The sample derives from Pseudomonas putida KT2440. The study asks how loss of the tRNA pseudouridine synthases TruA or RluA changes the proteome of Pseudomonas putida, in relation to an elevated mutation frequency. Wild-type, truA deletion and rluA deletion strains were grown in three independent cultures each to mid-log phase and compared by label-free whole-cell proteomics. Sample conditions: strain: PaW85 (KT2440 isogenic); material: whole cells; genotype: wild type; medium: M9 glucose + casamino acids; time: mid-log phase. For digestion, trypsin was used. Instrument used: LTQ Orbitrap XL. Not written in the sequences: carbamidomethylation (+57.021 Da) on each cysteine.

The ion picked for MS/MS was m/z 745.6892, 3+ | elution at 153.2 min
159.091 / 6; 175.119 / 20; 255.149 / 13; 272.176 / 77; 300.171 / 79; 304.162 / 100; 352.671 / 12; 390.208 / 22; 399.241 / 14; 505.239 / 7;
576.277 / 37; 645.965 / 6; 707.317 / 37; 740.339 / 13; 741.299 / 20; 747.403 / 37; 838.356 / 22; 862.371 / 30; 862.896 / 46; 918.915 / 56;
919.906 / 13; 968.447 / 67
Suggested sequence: WLVLNKADMVMDDERDER
Conf.: strong
Other candidates: none in contention
Monoisotopic mass: 2234.0460 Da | Precursor mass error: -0.1 ppm | Bonds covered: 7 of 17 | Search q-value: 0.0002 | From protein: GTPase Obg (obg, Q88Q08) | Species: Pseudomonas putida | Residues whose order the peaks leave open: W1-L2, N5-K6, A7-D13, E14-D16
Explained peaks:
imm(W)	159.09
y1	175.12
a2	272.18
b2	300.17
y2	304.16
y5^2	352.67
b3	399.24
y16^3	645.97
y12^2	741.30
y14^2	862.37
y15^2	918.92
y16^2	968.45
Probable second peptide in the scan: VIDREGKEVEQESFNSMYMMADSGAR, charge 4, m/z 745.59; its peaks: y4 390.21, y5 505.24, y6 576.28, y7 707.32, y8 838.36